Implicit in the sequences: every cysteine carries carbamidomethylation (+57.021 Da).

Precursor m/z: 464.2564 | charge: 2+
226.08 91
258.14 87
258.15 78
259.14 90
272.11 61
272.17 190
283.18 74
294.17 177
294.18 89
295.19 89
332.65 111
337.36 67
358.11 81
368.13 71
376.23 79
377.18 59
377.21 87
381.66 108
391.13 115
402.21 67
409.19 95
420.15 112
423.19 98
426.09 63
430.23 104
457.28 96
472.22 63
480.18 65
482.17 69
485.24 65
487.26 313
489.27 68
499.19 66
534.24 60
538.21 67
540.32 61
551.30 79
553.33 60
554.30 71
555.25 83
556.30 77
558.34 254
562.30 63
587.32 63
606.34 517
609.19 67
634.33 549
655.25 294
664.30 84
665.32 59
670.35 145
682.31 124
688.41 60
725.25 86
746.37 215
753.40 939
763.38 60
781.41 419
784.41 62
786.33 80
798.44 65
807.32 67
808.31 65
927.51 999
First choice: TRTQFFK
How sure: 75%
Alternatives: none found
Neutral mass: 926.498 Da
Annotation:
226.08 91 unknown
258.14 87 unknown
258.15 78 b2
259.14 90 unknown
272.11 61 unknown
272.17 190 unknown
283.18 74 unknown
294.17 177 unknown
294.18 89 y2
295.19 89 unknown
332.65 111 unknown
337.36 67 unknown
358.11 81 unknown
368.13 71 unknown
376.23 79 unknown
377.18 59 unknown
377.21 87 unknown
381.66 108 unknown
391.13 115 unknown
402.21 67 unknown
409.19 95 unknown
420.15 112 unknown
423.19 98 unknown
426.09 63 unknown
430.23 104 unknown
457.28 96 unknown
472.22 63 unknown
480.18 65 unknown
482.17 69 unknown
485.24 65 unknown
487.26 313 b4
489.27 68 unknown
499.19 66 unknown
534.24 60 unknown
538.21 67 unknown
540.32 61 unknown
551.30 79 unknown
553.33 60 unknown
554.30 71 unknown
555.25 83 unknown
556.30 77 unknown
558.34 254 unknown
562.30 63 unknown
587.32 63 unknown
606.34 517 a5
609.19 67 unknown
634.33 549 b5
655.25 294 unknown
664.30 84 unknown
665.32 59 unknown
670.35 145 y5
682.31 124 unknown
688.41 60 unknown
725.25 86 unknown
746.37 215 unknown
753.40 939 a6
763.38 60 b6-H2O
781.41 419 b6
784.41 62 unknown
786.33 80 unknown
798.44 65 unknown
807.32 67 unknown
808.31 65 unknown
927.51 999 precursor

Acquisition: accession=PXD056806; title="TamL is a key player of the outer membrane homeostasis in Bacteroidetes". The sample under study is from Flavobacterium johnsoniae. The sample: medium: CYE medium. Cleaved with trypsin. The mass spectrometer used for acquisition was timsTOF Pro.